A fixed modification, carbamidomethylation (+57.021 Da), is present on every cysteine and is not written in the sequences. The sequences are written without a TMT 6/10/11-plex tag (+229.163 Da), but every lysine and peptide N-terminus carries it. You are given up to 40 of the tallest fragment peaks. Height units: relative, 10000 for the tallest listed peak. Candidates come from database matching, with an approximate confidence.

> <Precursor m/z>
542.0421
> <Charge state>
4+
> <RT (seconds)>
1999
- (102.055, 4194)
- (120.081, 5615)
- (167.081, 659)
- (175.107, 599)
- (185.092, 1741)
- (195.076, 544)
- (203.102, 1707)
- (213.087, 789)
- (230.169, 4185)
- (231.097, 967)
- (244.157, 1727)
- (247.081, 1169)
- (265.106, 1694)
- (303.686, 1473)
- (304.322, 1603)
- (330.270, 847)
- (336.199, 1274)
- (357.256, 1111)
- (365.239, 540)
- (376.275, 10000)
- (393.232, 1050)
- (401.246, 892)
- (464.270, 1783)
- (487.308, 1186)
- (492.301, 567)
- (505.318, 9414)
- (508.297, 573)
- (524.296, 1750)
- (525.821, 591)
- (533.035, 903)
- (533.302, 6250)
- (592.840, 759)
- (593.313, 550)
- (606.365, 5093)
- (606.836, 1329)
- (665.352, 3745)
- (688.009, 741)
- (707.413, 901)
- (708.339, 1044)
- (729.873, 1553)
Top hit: YAEDKFN[Deamidated]ETTEK at M+2, 80% or YAEDKFNETTEK at M+3, 5%
Source protein: Afamin (AFM, P43652)
Residues: 396-407
Protein's organism: Homo sapiens
Neutral mass: 2164.139 Da (M+2 peak)
Fragment ions under the best match:
- y1 +K, 376.28
- y2 +E, 505.32
- y3 +T, 606.37
- y3^2+, 303.69
- y4 +T, 707.41
- b1 +Y, 393.23
- b2 +A, 464.27
- b3 +E, 593.31
- b4 +D, 708.34
- b5^2+ +K, 533.30
- b6^2+ +F, 606.84
- y2-18, 487.31
- y2-18^2+, 244.16
- b5-18^2+, 524.30
- a1, 365.24
- internal-TT-28, 175.11
- internal-TT-18, 185.09
- internal-TT, 203.10
- internal-ET-18, 213.09
- internal-ET, 231.10
- immonium E, 102.06
- immonium F, 120.08
- intact tag, 230.17

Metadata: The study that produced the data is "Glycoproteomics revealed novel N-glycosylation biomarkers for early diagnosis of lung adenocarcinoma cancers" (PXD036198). Taxonomy: Homo sapiens. The study asked whether plasma protein N-glycosylation sites can serve as biomarkers for early diagnosis of lung adenocarcinoma. Plasma from stage I lung adenocarcinoma patients and healthy controls was TMT-labelled, enriched for N-glycopeptides and analysed by LC-MS/MS. Only a few fraction runs of one multiplexed set are deposited here. Experimental condition: material: blood plasma; extract: HILIC-enriched N-glycopeptides, deglycosylated with PNGase F; mixed groups: stage I lung adenocarcinoma and healthy controls. The protease here was trypsin. Instrument used: Q Exactive HF. Fragmentation used: HCD.